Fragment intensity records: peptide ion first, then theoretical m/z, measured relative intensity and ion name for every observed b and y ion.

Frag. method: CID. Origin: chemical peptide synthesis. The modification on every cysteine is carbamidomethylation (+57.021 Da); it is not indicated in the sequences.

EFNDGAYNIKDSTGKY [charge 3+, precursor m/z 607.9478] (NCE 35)
182.081: 2 y1
184.102: 1 y3^2+
234.626: 1 y4^2+
277.118: 2 b2
278.142: 1 y5^2+
310.176: 1 y2
335.656: 1 y6^2+
367.198: 7 y3
391.161: 3 b3
399.703: 23 y7^2+
456.245: 18 y8^2+
468.245: 6 y4
506.188: 2 b4
513.267: 36 y9^2+
555.277: 7 y5
563.210: 1 b5
576.770: 3 b10^2+
594.798: 71 y10^2+
630.317: 37 y11^2+
634.247: 1 b6
634.283: 1 b11^2+
658.828: 100 y12^2+
670.304: 13 y6
677.799: 1 b12^2+
716.341: 50 y13^2+
728.323: 1 b13^2+
756.834: 4 b14^2+
773.363: 34 y14^2+
798.399: 1 y7
820.881: 7 b15^2+
846.897: 1 y15^2+
911.353: 1 b8
911.483: 1 y8
1025.526: 1 y9

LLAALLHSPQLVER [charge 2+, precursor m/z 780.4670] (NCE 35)
227.175: 2 b2
298.213: 6 b3
304.162: 1 y2
369.250: 16 b4
403.230: 3 y3
410.258: 1 b8^2+
414.732: 1 y7^2+
458.784: 1 b9^2+
482.334: 26 b5
483.262: 9 y8^2+
516.314: 3 y4
522.814: 3 b10^2+
539.804: 1 y9^2+
579.356: 1 b11^2+
595.418: 13 b6
596.346: 11 y10^2+
631.864: 10 y11^2+
644.373: 1 y5
667.383: 14 y12^2+
693.411: 1 b13^2+
732.477: 34 b7
741.425: 45 y6
819.509: 21 b8
828.457: 72 y7
916.561: 1 b9
965.516: 100 y8
1044.620: 2 b10
1078.600: 36 y9
1157.704: 3 b11
1191.684: 13 y10
1256.772: 4 b12
1262.722: 1 y11
1333.759: 2 y12
1385.815: 5 b13

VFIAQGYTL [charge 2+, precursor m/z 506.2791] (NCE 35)
233.150: 34 y2
247.144: 20 b2
360.228: 24 b3
396.213: 10 y3
431.265: 37 b4
453.234: 45 y4
559.324: 100 b5
581.293: 36 y5
616.345: 10 b6
652.330: 41 y6
765.414: 5 y7
779.409: 55 b7
880.456: 51 b8
912.483: 1 y8

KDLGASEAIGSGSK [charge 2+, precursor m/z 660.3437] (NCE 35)
234.145: 4 y2
244.129: 20 b2
291.166: 8 y3
310.174: 1 y7^2+
351.177: 1 b7^2+
357.213: 20 b3
378.198: 11 y4
386.695: 1 b8^2+
414.235: 5 b4
418.211: 1 y9^2+
435.220: 61 y5
443.237: 1 b9^2+
453.730: 1 y10^2+
482.241: 1 y11^2+
485.272: 22 b5
515.264: 1 b11^2+
538.783: 2 y12^2+
543.775: 1 b12^2+
548.304: 26 y6
572.304: 8 b6
587.291: 3 b13^2+
596.296: 2 y13^2+
619.341: 40 y7
701.346: 13 b7
748.384: 24 y8
772.384: 14 b8
835.416: 86 y9
885.468: 35 b9
906.453: 34 y10
942.489: 6 b10
963.474: 92 y11
1029.521: 8 b11
1076.558: 80 y12
1086.543: 6 b12
1173.575: 17 b13
1191.585: 100 y13

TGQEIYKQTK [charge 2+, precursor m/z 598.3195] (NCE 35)
248.160: 11 y2
287.135: 12 b3
334.192: 1 y5^2+
376.219: 17 y3
410.714: 1 b7^2+
416.178: 34 b4
455.256: 6 y7^2+
504.314: 42 y4
519.285: 36 y8^2+
525.267: 7 b9^2+
529.262: 25 b5
547.796: 60 y9^2+
667.377: 100 y5
692.325: 13 b6
780.461: 73 y6
820.420: 7 b7
909.504: 55 y7
948.479: 21 b8
1037.563: 3 y8
1049.526: 30 b9
1094.584: 1 y9

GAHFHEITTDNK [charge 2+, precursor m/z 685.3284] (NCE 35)
261.156: 36 y2
266.125: 21 b3
340.151: 1 b6^2+
346.185: 1 y6^2+
376.183: 6 y3
396.693: 2 b7^2+
413.193: 18 b4
447.217: 2 b8^2+
477.230: 15 y4
479.235: 2 y8^2+
497.741: 1 b9^2+
550.252: 19 b5
552.770: 5 y9^2+
555.254: 7 b10^2+
578.278: 34 y5
612.276: 25 b11^2+
621.299: 100 y10^2+
656.818: 5 y11^2+
679.295: 12 b6
691.362: 9 y6
792.379: 42 b7
820.405: 31 y7
893.426: 16 b8
957.464: 75 y8
994.474: 6 b9
1104.532: 41 y9
1109.501: 77 b10
1223.544: 9 b11
1241.591: 4 y10

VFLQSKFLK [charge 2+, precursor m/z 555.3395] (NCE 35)
247.144: 39 b2
260.197: 5 y2
268.184: 1 y4^2+
352.211: 1 b6^2+
360.228: 9 b3
375.729: 5 y6^2+
407.265: 19 y3
432.271: 95 y7^2+
482.287: 2 b8^2+
488.287: 6 b4
505.805: 56 y8^2+
535.360: 8 y4
575.319: 4 b5
622.392: 43 y5
703.414: 7 b6
750.451: 53 y6
850.482: 10 b7
863.535: 100 y7
963.566: 37 b8
1010.603: 3 y8

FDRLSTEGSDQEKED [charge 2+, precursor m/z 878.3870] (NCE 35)
263.087: 1 y2
263.103: 1 b2
391.182: 11 y3
419.204: 4 b3
497.235: 2 b9^2+
520.225: 2 y4
532.288: 6 b4
554.749: 1 b10^2+
569.231: 1 y10^2+
618.778: 1 b11^2+
619.320: 8 b5
648.284: 11 y5
669.289: 1 y12^2+
683.299: 4 b12^2+
720.367: 9 b6
747.339: 45 y13^2+
747.347: 45 b13^2+
763.310: 9 y6
811.868: 100 b14^2+
849.410: 28 b7
850.342: 10 y7
906.432: 4 b8
907.364: 16 y8
993.464: 10 b9
1036.406: 2 y9
1108.491: 48 b10
1137.454: 3 y10
1224.486: 4 y11
1236.549: 17 b11
1337.570: 3 y12
1365.592: 38 b12
1493.671: 2 y13
1493.687: 2 b13
1608.698: 1 y14

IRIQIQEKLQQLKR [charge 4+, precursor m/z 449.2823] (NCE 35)
152.111: 1 y2^2+
175.119: 29 y1
182.124: 1 y4^3+
192.142: 1 b3^2+
256.171: 7 b4^2+
262.505: 2 y6^3+
270.192: 11 b2
303.214: 13 y2
305.203: 5 y7^3+
312.713: 8 b5^2+
336.711: 31 y5^2+
348.217: 4 y8^3+
376.742: 6 b6^2+
383.277: 10 b3
393.253: 27 y6^2+
417.591: 44 b10^3+
428.598: 28 y10^3+
457.301: 15 y7^2+
460.277: 2 b11^3+
471.284: 4 y11^3+
497.972: 6 b12^3+
505.311: 3 b8^2+
508.979: 5 y12^3+
511.335: 60 b4
521.822: 56 y8^2+
540.670: 4 b13^3+
544.357: 18 y4
561.013: 16 y13^3+
561.853: 9 b9^2+
585.851: 42 y9^2+
624.419: 25 b5
625.883: 16 b10^2+
642.393: 20 y10^2+
672.415: 100 y5
689.912: 4 b11^2+
706.423: 2 y11^2+
746.454: 1 b12^2+
752.478: 5 b6
762.965: 1 y12^2+
785.499: 9 y6
810.501: 1 b13^2+
841.015: 1 y13^2+
881.520: 2 b7
913.594: 1 y7
1042.637: 1 y8
1122.699: 1 b9

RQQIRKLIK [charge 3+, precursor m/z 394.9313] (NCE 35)
143.087: 1 b2^2+
147.113: 3 y1
187.144: 1 y3^2+
207.116: 1 b3^2+
251.192: 1 y4^2+
260.197: 1 y2
263.658: 1 b4^2+
285.167: 1 b2
329.242: 1 y5^2+
341.709: 2 b5^2+
373.281: 1 y3
385.784: 4 y6^2+
405.756: 3 b6^2+
413.226: 1 b3
449.813: 1 y7^2+
462.299: 14 b7^2+
518.841: 100 b8^2+
526.310: 1 b4
657.477: 1 y5
682.411: 1 b5
770.561: 1 y6
898.620: 1 y7
1026.678: 1 y8

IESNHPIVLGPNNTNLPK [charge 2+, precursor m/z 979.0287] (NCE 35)
330.166: 1 b3
357.250: 2 y3
444.209: 3 b4
471.293: 2 y4
502.282: 1 b9^2+
572.340: 4 y5
579.319: 1 b11^2+
581.268: 36 b5
583.830: 1 y11^2+
636.341: 1 b12^2+
640.372: 1 y12^2+
678.321: 3 b6
686.383: 4 y6
688.898: 5 y13^2+
693.362: 2 b13^2+
743.886: 3 b14^2+
757.428: 10 y14^2+
791.405: 22 b7
800.426: 3 y7
814.449: 7 y15^2+
857.450: 39 b16^2+
857.965: 39 y16^2+
890.473: 44 b8
897.479: 18 y8
905.976: 12 b17^2+
922.487: 8 y17^2+
954.500: 61 y9
1003.557: 46 b9
1060.579: 10 b10
1067.584: 43 y10
1157.631: 1 b11
1166.653: 28 y11
1271.674: 4 b12
1279.737: 9 y12
1376.790: 100 y13
1385.717: 4 b13
1486.765: 3 b14
1513.849: 1 y14
1600.808: 6 b15
1713.892: 30 b16
1714.923: 17 y16
1810.945: 1 b17

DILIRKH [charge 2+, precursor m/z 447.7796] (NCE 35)
156.077: 61 y1
229.118: 62 b2
277.182: 4 y4^2+
284.172: 4 y2
306.197: 2 b5^2+
333.724: 49 y5^2+
342.202: 81 b3
370.245: 12 b6^2+
390.266: 28 y6^2+
440.273: 10 y3
455.286: 6 b4
553.357: 64 y4
611.388: 6 b5
666.441: 42 y5
739.482: 100 b6